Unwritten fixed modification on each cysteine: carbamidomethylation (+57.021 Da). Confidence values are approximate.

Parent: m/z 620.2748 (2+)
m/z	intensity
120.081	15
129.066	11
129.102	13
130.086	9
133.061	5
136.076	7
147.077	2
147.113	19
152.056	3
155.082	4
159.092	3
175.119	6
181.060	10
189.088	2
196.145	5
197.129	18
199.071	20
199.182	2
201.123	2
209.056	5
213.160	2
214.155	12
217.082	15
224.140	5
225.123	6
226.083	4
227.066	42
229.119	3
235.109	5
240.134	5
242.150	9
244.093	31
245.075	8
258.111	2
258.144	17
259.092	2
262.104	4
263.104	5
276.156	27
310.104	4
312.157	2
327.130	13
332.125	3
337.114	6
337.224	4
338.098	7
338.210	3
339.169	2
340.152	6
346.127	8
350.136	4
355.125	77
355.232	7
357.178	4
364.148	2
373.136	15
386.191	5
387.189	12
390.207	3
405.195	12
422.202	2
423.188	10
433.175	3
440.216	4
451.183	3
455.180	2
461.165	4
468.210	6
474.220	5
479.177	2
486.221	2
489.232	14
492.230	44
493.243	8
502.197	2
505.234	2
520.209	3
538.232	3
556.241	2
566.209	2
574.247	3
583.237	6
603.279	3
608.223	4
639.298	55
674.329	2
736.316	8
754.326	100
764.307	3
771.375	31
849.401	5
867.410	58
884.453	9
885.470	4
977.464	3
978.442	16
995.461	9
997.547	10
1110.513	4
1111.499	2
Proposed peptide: EDQLDFSEEK
ID confidence: secure, 99%
PTMs: none
Formula: C52H78N12O23
Theoretical neutral mass: 1238.5303 Da
Error: +3.8 ppm
Matched intensity: 69%
Neutral mass: 1238.535 Da
Fragment annotation: immonium F = 120.081 | y1-H2O = 129.102 | y1-NH3 = 130.086 | y1 = 147.113 | LD-CO internal = 201.123 | QL-CO internal = 214.155 | a2 = 217.082 | b2-H2O = 227.066 | LD internal = 229.119 | FS internal = 235.109 | QL internal = 242.150 | DQ internal = 244.093 | b2 = 245.075 | y2-H2O = 258.144 | EE internal = 259.092 | DF internal = 263.104 | y2 = 276.156 | DFS-H2O internal = 332.125 | SEE internal = 346.127 | DFS internal = 350.136 | b3-H2O = 355.125 | DQL internal = 357.178 | FSE internal = 364.148 | b3 = 373.136 | y3-H2O = 387.189 | y3 = 405.195 | b4-H2O = 468.210 | y4-H2O = 474.220 | DFSE internal = 479.177 | b4 = 486.221 | y8-H2O++ = 489.232 | y4 = 492.230 | b5-H2O = 583.237 | y5 = 639.298 | y6-H2O = 736.316 | y6 = 754.326 | y7-H2O = 849.401 | y7 = 867.410 | y8-H2O = 977.464 | y8-NH3 = 978.442 | y8 = 995.461

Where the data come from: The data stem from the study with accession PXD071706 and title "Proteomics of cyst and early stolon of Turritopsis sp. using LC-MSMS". Conditions of this sample: organism: Turritopsis sp; material: cyst; treatment: mechanical injury. Digestion enzyme: trypsin. Acquisition: HCD on LTQ Orbitrap.